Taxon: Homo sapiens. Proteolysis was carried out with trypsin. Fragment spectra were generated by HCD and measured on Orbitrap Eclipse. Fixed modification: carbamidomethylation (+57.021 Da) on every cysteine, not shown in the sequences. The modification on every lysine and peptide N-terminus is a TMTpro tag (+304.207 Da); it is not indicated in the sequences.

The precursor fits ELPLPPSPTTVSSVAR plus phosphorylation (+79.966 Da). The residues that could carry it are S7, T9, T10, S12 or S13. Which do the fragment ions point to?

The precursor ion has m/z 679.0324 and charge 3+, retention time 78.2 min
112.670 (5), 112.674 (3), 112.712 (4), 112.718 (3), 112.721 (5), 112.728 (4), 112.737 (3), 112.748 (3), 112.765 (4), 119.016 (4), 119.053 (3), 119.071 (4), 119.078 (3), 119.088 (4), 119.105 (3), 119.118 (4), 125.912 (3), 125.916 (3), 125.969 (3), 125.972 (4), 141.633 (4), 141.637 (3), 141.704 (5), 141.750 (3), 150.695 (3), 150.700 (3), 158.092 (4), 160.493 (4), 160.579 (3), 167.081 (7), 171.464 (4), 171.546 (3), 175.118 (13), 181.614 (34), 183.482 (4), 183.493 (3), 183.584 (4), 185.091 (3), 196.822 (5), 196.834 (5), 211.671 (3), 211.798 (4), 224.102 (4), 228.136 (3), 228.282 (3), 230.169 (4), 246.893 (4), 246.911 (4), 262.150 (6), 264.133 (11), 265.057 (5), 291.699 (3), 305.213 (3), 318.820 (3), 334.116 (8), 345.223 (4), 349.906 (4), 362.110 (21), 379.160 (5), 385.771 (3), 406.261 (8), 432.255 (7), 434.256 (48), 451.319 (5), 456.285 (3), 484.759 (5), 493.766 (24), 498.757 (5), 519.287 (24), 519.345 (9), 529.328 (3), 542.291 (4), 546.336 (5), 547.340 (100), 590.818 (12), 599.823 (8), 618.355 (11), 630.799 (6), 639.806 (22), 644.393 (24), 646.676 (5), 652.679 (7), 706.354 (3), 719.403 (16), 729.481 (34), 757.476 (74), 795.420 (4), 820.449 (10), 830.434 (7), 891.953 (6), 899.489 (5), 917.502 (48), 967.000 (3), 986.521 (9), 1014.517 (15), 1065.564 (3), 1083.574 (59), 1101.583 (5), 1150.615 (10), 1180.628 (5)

Result: site S7, ELPLPPS(+79.97)PTTVSSVAR. Compatible with y8+ at 820.449 and y9+ at 917.502: S7. Not compatible: T9. The observation of y7+ at 719.403, y8+ at 820.449 and y9+ at 917.502 is consistent with S7 and inconsistent with T10. The observation of y5+ at 519.287, y7+ at 719.403 and y9+ at 917.502 is consistent with S7 and inconsistent with S12.

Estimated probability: 0.99
Fragment ions: y1-NH3+ (158.092); y1+ (175.118); int PS(+79.97) (265.057); cleaved tag (305.213); y3+ (345.223); int PPS(+79.97) (362.110); a1+ (406.261); y4+ (432.255); b1+ (434.256); y10-H3PO4++ (493.766); y5+ (519.287); a2+ (519.345); b2-H2O+ (529.328); y11-H3PO4++ (542.291); b2+ (547.340); y12-H3PO4++ (590.818); y6+ (618.355); y12-H2O++ (630.799); y12++ (639.806); b3+ (644.393); y7+ (719.403); a4+ (729.481); b4+ (757.476); y8+ (820.449); y9-H2O+ (899.489); y9+ (917.502); y10-H3PO4+ (986.521); y11-H3PO4+ (1083.574); y12-H3PO4+ (1180.628)